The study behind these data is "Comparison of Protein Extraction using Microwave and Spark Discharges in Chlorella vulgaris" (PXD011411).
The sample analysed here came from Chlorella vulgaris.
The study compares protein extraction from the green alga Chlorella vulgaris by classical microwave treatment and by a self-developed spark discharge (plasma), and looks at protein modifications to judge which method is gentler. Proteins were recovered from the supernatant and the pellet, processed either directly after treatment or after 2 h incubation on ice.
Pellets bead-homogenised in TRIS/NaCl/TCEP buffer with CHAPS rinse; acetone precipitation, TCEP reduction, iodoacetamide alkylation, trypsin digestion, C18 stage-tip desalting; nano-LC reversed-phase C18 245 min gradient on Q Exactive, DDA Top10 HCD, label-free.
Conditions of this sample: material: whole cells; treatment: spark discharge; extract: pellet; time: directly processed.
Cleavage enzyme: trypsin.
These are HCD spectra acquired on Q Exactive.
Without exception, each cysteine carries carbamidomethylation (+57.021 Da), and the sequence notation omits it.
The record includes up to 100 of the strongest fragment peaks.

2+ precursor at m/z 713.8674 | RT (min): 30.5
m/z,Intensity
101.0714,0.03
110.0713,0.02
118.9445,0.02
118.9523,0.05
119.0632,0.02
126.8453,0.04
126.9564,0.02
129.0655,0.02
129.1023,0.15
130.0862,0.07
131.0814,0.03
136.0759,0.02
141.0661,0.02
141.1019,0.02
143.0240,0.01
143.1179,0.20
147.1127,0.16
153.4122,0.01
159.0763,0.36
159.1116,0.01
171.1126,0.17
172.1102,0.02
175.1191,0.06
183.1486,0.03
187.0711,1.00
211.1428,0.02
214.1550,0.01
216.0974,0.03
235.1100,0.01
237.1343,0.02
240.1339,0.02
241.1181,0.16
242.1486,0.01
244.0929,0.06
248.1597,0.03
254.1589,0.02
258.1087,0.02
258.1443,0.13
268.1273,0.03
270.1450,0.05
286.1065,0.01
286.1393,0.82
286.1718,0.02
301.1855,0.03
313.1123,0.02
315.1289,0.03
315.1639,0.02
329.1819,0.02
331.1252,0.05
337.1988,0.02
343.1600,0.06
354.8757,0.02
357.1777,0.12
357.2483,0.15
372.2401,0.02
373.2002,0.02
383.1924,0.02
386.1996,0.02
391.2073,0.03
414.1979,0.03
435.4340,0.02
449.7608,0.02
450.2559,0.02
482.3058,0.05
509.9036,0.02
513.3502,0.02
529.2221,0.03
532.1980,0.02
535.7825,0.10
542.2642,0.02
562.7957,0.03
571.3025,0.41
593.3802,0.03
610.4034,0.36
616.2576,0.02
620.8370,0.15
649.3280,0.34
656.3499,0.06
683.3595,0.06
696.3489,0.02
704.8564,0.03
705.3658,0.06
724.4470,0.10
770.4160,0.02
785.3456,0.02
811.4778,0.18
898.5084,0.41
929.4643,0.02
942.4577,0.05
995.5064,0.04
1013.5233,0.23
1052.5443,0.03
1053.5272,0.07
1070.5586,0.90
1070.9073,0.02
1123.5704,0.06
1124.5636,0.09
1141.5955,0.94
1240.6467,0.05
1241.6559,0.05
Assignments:
y1+: 147.1127
y3+: 357.2483
y4+: 513.3502
y5+: 610.4034
y6+: 724.4470
y7+: 811.4778
y8+: 898.5084
y8++: 449.7608
y10+: 1070.5586
y10++: 535.7825
y11+: 1141.5955
y11++: 571.3025
y12++: 620.8370
y13++: 656.3499
b2+: 187.0711
b3+: 286.1393
b4+: 357.1777
b5+: 414.1979
b6+: 529.2221
b7+: 616.2576
y1-H2O+: 129.1023
y1-NH3+: 130.0862
y5-NH3+: 593.3802
y10-H2O+: 1052.5443
y10-NH3+: 1053.5272
y11-NH3+: 1124.5636
b3-H2O+: 268.1273
a2+: 159.0763
a3+: 258.1443
a4+: 329.1819
precursor-H2O++: 704.8564
AG-CO internal: 101.0714
AG internal: 129.0655
AV-CO internal: 143.1179
AV internal: 171.1126
PL-CO internal: 183.1486
PL internal: 211.1428
AVA internal: 242.1486
AGD internal: 244.0929
PR internal: 254.1589
AGDS internal: 331.1252
VAGD internal: 343.1600
First choice: DAVAGDSSNPRPLK, probability 0.99
Formula: C59H99N19O22; Theoretical neutral mass: 1425.7212 Da; Precursor error: -0.7 ppm; Bonds covered: 12 of 13; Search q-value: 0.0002; Taxon: Chlorella vulgaris; Precursor neutral mass: 1425.720 Da; Residues whose order the peaks leave open: P12-L13